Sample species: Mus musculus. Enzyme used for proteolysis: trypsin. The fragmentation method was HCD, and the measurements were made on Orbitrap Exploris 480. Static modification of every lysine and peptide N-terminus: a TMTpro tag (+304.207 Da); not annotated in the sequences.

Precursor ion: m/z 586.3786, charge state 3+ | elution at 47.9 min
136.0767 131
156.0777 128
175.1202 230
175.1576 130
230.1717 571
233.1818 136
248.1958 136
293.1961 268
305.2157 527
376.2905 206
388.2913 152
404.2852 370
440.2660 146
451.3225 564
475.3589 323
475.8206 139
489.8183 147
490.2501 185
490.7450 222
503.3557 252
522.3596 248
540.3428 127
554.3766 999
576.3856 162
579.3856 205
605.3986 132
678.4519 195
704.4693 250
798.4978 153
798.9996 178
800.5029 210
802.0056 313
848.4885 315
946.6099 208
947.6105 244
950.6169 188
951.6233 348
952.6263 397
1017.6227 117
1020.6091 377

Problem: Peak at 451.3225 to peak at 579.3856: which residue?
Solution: Observed difference: 128.0631. Matching residue: glutamine (Q). Residue mass: 128.0586.

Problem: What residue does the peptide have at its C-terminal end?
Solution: The residue is lysine (K).

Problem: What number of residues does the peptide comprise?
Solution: Number of residues: 8.

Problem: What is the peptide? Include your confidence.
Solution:
* KGPSTVQK, 99%

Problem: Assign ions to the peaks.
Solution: tag ion = 305.2157 | y1 = 451.3225 | b4++ = 489.8183 | b5++ = 540.3428 | y2 = 579.3856 | y3 = 678.4519 | y7 = 1020.6091

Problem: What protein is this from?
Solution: Transcription elongation factor SPT6 (Supt6h, Q62383), residues 351 to 358.

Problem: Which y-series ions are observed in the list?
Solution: y1, y2, y3 and y7.